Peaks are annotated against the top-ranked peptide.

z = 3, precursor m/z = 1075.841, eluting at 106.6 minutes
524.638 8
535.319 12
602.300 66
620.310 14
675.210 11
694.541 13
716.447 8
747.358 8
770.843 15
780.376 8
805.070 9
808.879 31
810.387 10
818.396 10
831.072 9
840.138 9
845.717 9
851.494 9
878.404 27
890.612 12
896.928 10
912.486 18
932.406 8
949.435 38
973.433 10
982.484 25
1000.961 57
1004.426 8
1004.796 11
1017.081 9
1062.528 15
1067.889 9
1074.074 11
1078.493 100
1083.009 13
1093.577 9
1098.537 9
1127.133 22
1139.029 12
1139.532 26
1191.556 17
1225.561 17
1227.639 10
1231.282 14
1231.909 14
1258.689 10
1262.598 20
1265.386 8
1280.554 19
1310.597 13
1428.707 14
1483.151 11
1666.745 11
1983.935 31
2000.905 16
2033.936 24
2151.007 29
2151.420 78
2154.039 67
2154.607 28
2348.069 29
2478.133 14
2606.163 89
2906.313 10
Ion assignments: 620.310 (y5), 878.404 (y7), 1078.493 (y9), 1191.556 (y10), 1262.598 (y11), 780.376 (y14++), 808.879 (y15++), 2000.905 (y19), 1000.961 (y19++), 949.435 (b8), 1062.528 (b9), 1225.561 (b10), 1666.745 (b15), 1139.029 (b21++), 2348.069 (b22), 2606.163 (b24), 602.300 (y5-H2O), 932.406 (b8-NH3), 973.433 (b18-H2O++), 1139.532 (b21++ iso1)
Ranking: {"KSDLFQDDLYPDTAGPEAALEAEEW[Oxidation]VSGR": 0.35}
Observed mass: 3224.501 Da

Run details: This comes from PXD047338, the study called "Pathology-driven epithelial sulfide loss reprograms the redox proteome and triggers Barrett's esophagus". The material is from Homo sapiens. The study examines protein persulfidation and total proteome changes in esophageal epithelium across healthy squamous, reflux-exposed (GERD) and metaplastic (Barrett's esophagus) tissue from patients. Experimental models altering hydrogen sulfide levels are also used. Conditions of this sample: material: esophageal biopsy. Digestion was done with trypsin. Instrument used: timsTOF Pro 2.